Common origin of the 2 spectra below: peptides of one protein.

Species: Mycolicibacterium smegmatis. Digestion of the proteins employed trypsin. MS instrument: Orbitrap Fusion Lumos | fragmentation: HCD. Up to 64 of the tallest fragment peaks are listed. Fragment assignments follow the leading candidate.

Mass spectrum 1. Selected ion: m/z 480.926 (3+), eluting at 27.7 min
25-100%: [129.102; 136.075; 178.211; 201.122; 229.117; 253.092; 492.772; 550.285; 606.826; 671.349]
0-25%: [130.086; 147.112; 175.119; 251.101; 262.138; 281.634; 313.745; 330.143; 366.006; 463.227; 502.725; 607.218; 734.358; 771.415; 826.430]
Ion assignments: 175.12: y1+; 201.12: a2+; 229.12: b2+; 492.77: y9++; 550.29: y10++; 606.83: y11++; 671.35: y12++; 771.42: y7+
ID: VELDGRPVTAMPR - very high, 99%

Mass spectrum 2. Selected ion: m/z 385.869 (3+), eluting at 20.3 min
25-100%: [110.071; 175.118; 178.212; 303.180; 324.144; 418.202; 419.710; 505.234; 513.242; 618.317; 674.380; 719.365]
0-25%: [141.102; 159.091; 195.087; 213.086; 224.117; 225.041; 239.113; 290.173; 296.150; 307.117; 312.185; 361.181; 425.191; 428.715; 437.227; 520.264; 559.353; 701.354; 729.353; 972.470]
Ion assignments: 110.07: imm. H; 159.09: imm. W; 175.12: y1+; 239.11: HT internal; 296.15: WH-CO internal; 324.14: WH internal; 361.18: y3+; 418.20: y4+; 419.71: y8-H2O++; 425.19: WHT internal; 428.72: y8++; 437.23: b3+; 505.23: y5+; 513.24: y9-NH3++; 520.26: b4-H2O+; 618.32: y6+; 701.35: y7-H2O+; 719.37: y7+
ID: LWHTLSGGER - very high, 99%

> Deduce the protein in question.
ABC transporter, ATP-binding protein (MSMEG_4557, A0R0Z1).

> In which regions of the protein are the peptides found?
VELDGRPVTAMPR (59-71), LWHTLSGGER (134-143).

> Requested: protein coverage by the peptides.
The coverage comes to 23 of 257 residues, or 9%.